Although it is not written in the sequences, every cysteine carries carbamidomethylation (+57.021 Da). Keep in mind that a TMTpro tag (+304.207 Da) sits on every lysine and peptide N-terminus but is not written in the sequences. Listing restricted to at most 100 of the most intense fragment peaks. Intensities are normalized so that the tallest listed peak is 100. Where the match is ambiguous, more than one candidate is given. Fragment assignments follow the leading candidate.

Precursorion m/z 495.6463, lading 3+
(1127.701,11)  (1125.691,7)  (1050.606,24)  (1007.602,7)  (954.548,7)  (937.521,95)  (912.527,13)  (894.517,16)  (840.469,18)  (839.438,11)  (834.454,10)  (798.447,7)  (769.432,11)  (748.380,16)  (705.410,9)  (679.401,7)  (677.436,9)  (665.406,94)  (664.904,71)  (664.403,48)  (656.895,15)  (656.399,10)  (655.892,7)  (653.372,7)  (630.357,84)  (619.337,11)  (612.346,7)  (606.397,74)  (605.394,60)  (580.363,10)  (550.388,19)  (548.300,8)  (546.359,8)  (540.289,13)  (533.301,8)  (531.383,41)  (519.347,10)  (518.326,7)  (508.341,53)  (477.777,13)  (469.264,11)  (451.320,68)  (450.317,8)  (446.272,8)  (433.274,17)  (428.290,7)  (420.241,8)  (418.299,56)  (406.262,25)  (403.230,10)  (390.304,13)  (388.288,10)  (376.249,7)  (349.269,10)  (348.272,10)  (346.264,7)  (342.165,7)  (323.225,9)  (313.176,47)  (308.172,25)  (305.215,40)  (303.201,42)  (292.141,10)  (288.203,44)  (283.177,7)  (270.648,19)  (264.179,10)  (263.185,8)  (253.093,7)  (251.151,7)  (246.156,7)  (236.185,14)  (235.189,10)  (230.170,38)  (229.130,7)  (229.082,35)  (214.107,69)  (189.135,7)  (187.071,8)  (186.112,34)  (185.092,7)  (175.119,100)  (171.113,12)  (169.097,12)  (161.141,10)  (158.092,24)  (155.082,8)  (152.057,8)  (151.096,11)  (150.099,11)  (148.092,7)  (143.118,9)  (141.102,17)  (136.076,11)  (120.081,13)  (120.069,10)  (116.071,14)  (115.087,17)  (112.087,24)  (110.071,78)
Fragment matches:
175.12 → y1 +R
246.16 → y2 +A
446.27 → y4 +LS
533.30 → y5 +S
630.36 → y6 +P
954.55 → y9 +PAR
477.78 → y9²⁺
418.30 → b1 +L
531.38 → b2 +L
428.29 → b5²⁺ +PAR
158.09 → y1-NH3
229.13 → y2-NH3
612.35 → y6-H2O
769.43 → y7-NH3
840.47 → y8-NH3
420.24 → y8-H2O²⁺
937.52 → y9-NH3
469.26 → y9-NH3²⁺
1050.61 → y10-NH3
390.30 → a1
112.09 → R-NH3 immonium
305.22 → whole tag
Match: LLPARPSLSAR 99%
PTMs: only the fixed ones
Molecular formula: C60[13C]7H118N18[15N]2O17
Explained intensity: 28%
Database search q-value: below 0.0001
Organism: Homo sapiens
Further peaks fit a co-eluting peptide: TLEGELHDLR [z=3] - y2 288.20, y3 403.23, b2 519.35, y4 540.29, y5 653.37, b4 705.41, b5 834.45, y7 839.44

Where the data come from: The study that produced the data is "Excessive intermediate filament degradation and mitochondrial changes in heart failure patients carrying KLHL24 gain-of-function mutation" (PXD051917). The biological material was derived from Homo sapiens. Digestion of the proteins employed trypsin. MS/MS on Orbitrap Exploris 480, fragmentation by HCD.